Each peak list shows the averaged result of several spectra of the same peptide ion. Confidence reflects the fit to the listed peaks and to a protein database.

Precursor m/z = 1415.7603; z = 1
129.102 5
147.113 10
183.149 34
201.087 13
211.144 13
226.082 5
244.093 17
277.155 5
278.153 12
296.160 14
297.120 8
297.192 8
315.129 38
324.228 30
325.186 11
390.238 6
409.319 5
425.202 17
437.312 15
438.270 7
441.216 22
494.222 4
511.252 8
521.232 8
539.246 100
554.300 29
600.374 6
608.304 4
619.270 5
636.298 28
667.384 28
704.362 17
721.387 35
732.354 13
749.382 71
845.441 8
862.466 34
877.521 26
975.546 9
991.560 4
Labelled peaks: 539.25 (b5+), 749.38 (b7+), 315.13 (internal AEN), 721.39 (a7+), 862.47 (b8+), 183.15 (internal PI-CO), 324.23 (internal PIL), 554.30 (y4+), 667.38 (y5+), 636.30 (b6+), 877.52 (y7+), 441.22 (y3+), 425.20 (b4+), 244.09 (internal EN), 437.31 (internal PILL), 296.16 (b3+), 201.09 (internal AE), 211.14 (internal PI), 732.35 (b7-NH3+), 278.15 (y2+), 325.19 (internal NPI), 147.11 (y1+), 975.55 (b9+), 297.12 (internal AEN-H2O), 845.44 (b8-NH3+), 511.25 (a5+), 438.27 (internal NPIL), 390.24 (internal LLY), 600.37 (internal PILLY), 129.10 (y1-H2O+), 277.16 (internal LY), 619.27 (b6-NH3+), 226.08 (internal EN-H2O), 991.56 (y8+), 608.30 (a6+)
Call: Q[-17.0265]IAENPILLYMK
Confidence: 99%
Next best: none in contention
Modified residues: cyclisation to pyroglutamate on Q1; Formula: C66H106N14O18S; Monoisotopic mass: 1414.7530 Da; Share of listed intensity explained: 94%; Cleavages seen: 9 of 11; Residues whose order the peaks leave open: Q1-A3

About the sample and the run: Material from Escherichia coli was analysed. Dissociation method: HCD.